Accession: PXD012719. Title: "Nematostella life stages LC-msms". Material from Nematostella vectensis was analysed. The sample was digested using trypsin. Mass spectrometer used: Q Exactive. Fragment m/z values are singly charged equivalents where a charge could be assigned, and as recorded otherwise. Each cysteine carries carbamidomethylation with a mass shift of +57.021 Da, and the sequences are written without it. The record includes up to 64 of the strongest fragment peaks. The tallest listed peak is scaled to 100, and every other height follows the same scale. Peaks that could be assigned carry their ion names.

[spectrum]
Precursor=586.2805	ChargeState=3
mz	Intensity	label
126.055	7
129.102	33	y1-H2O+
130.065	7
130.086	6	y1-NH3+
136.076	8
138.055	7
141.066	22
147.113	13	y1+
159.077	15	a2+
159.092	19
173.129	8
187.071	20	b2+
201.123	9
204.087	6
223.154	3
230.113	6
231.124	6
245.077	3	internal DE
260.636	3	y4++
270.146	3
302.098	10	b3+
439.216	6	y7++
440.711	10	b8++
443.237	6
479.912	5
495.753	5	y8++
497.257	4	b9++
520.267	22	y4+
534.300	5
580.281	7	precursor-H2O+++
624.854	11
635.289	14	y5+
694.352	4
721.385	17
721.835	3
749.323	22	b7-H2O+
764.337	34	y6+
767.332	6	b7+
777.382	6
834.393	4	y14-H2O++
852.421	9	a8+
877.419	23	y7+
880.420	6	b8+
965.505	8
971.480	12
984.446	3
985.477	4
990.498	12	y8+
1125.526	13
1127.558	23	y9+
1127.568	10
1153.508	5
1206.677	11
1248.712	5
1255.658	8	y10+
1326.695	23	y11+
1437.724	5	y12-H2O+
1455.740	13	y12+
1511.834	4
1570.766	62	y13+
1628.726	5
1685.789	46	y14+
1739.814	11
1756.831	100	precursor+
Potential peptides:
#1 ADDEAKHLLEDCGRK (confidence 99%)
Modifications: only the fixed ones
Elemental formula: C71H117N23O27S
Intensity explained: 69%
Backbone bonds with an ion: 12 of 14
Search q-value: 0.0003
Protein: UspA domain-containing protein (NEMVEDRAFT_v1g244537, A7SDN9)
Order not fixed by the main ion series: C12-R14